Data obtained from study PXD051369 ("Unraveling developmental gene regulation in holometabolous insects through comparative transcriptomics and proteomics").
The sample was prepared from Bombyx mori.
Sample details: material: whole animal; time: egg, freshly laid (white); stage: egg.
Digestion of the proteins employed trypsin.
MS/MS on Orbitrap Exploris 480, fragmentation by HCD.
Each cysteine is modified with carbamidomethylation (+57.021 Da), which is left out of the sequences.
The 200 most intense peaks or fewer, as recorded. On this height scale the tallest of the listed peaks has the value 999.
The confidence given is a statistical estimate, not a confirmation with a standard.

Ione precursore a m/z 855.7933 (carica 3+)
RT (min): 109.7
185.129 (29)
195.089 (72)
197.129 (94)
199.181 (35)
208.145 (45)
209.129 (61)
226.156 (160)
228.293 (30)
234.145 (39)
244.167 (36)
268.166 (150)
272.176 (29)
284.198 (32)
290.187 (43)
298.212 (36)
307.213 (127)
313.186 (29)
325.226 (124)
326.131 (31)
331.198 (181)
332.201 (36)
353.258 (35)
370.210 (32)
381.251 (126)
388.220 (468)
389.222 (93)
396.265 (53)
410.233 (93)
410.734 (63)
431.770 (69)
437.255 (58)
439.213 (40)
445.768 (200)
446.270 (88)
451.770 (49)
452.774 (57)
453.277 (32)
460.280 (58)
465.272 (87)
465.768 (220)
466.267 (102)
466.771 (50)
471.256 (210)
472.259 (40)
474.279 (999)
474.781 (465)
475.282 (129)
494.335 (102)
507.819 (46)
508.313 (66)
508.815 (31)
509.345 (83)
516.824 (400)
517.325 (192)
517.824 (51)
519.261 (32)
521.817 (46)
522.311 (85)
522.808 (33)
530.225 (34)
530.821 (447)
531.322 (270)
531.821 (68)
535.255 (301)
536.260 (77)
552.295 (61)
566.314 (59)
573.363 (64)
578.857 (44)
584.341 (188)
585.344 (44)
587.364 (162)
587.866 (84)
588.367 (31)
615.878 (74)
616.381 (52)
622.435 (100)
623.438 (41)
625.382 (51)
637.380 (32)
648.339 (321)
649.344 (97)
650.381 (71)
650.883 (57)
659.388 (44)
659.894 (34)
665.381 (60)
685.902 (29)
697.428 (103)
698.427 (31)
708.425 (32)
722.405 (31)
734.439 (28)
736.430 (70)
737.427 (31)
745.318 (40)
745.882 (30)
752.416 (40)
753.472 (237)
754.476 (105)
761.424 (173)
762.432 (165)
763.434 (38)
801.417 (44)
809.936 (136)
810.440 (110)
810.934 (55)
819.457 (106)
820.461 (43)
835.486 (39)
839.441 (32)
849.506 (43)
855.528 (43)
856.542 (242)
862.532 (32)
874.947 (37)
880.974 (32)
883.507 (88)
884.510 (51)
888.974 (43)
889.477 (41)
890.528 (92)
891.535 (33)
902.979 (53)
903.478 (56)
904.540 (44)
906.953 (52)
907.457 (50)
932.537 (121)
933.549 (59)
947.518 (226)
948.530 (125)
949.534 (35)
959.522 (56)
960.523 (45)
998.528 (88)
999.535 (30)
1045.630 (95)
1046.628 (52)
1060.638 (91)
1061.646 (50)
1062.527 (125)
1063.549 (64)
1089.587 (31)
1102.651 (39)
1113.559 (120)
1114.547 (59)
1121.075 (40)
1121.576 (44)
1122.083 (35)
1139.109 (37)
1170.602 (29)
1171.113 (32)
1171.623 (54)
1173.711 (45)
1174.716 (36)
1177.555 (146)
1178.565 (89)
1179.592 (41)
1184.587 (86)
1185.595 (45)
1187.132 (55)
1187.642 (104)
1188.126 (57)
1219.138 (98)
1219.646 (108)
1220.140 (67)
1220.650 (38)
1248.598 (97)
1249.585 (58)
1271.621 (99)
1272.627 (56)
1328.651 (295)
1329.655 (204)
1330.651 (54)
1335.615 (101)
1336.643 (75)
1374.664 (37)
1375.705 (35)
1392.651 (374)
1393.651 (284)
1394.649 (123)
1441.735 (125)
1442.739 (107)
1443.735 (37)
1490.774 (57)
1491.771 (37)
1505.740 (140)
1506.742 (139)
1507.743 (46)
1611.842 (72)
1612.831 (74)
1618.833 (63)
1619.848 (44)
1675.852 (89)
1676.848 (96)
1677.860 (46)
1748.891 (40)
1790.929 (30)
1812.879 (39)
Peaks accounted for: y2 +SK = 234.145; y3 +P = 331.198; y4 +G = 388.220; y5 +M[Oxidation] = 535.255; y6 +L = 648.339; y7 +L = 761.424; y8 +W = 947.518; y9 +D = 1062.527; y10 +D = 1177.555; y11 +A = 1248.598; y12 +S = 1335.615; y13 +G = 1392.651; y14 +L = 1505.740; y15 +L = 1618.833; y16 +G = 1675.852; y17 +H = 1812.879; y17++ = 906.953; y21++ = 1121.075; y22++ +V = 1170.602; y23++ +P = 1219.138; b2 +KP = 226.156; b3 +V = 325.226; b4 +A = 396.265; b5 +L = 509.345; b6 +L = 622.435; b7 +M = 753.472; b8 +H = 890.528; b8++ = 445.768; b9++ +G = 474.279; b10 +L = 1060.638; b10++ = 530.821; b11 +L = 1173.711; b11++ = 587.364; b12++ +G = 615.878; b13++ +S = 659.388; b15++ +AD = 752.416; b16++ +D = 809.936; b17++ +W = 902.979; b18++ +L = 959.522; b20++ +LM[Oxidation] = 1089.587; y3-H2O = 313.186; y4-H2O = 370.210; y5-CH4SO = 471.256; y6-CH4SO = 584.341; y7-CH4SO = 697.428; y8-CH4SO = 883.507; y9-CH4SO = 998.528; y10-CH4SO = 1113.559; y12-CH4SO = 1271.621; y13-CH4SO = 1328.651; y14-CH4SO = 1441.735; y16-CH4SO = 1611.842; y17-CH4SO = 1748.891; y23-CH4SO++ = 1187.132; b2-H2O = 208.145; b2-NH3 = 209.129; b3-H2O = 307.213; b8-NH3++ = 437.255; b9-H2O++ = 465.272; b9-NH3++ = 465.768; b10-H2O++ = 521.817; b10-NH3++ = 522.311; b11-NH3++ = 578.857; b13-H2O++ = 650.381; b14-H2O++ = 685.902; b16-NH3++ = 801.417; a8 = 862.532; internal AL = 185.129; internal HG = 195.089; internal PV = 197.129; internal PVA = 268.166; internal VAL = 284.198; internal ALL = 298.212; internal MHG = 326.131; internal PVAL = 381.251; internal LMHG = 439.213; internal PVALL = 494.335; internal DDWL = 530.225; y3 13C = 332.201; y4 13C = 389.222; b8++ 13C = 446.270; b9-NH3++ 13C = 466.267; b9-NH3++ 13C2 = 466.771; y5-CH4SO 13C = 472.259; b9++ 13C = 474.781; b9++ 13C2 = 475.282; b10-NH3++ 13C = 522.808; b10++ 13C = 531.322; b10++ 13C2 = 531.821; y5 13C = 536.260; y6-CH4SO 13C = 585.344; b11++ 13C = 587.866; b11++ 13C2 = 588.367; b12++ 13C = 616.381; b6 13C = 623.438; y6 13C = 649.344; b13-H2O++ 13C = 650.883; b13++ 13C = 659.894; y7-CH4SO 13C = 698.427; b7 13C = 754.476; y7 13C = 762.432; y7 13C2 = 763.434; b16++ 13C = 810.440; b16++ 13C2 = 810.934; y8-CH4SO 13C = 884.510; b8 13C = 891.535; b17++ 13C = 903.478; y17++ 13C = 907.457; y8 13C = 948.530; y8 13C2 = 949.534; y9-CH4SO 13C = 999.535; b10 13C = 1061.646; y21++ 13C = 1121.576; y21++ 13C2 = 1122.083; y22++ 13C = 1171.113; y22++ 13C2 = 1171.623; b11 13C = 1174.716; y10 13C = 1178.565; y23-CH4SO++ 13C = 1187.642; y23++ 13C = 1219.646; y23++ 13C2 = 1220.140; y23++ 13C3 = 1220.650; y12-CH4SO 13C = 1272.627; y13-CH4SO 13C = 1329.655; y13-CH4SO 13C2 = 1330.651; y13 13C = 1393.651; y13 13C2 = 1394.649; y14-CH4SO 13C = 1442.739; y14-CH4SO 13C2 = 1443.735; y14 13C = 1506.742; y14 13C2 = 1507.743; y15 13C = 1619.848; y16 13C = 1676.848; y16 13C2 = 1677.860
Proposed peptide: KPVALLMHGLLGSADDWLLM[Oxidation]GPSK
Confidence in the match: confident
Chemical formula: C116H189N29O32S2
Monoisotopic mass: 2564.3495 Da
Explained intensity: 78%
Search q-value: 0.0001
Source protein: Egg-specific protein (693022, Q17219)
Position in protein: 233-256
Species: Bombyx mori
Measured neutral mass: 2564.358 Da
Residues whose order the peaks leave open: S23-K24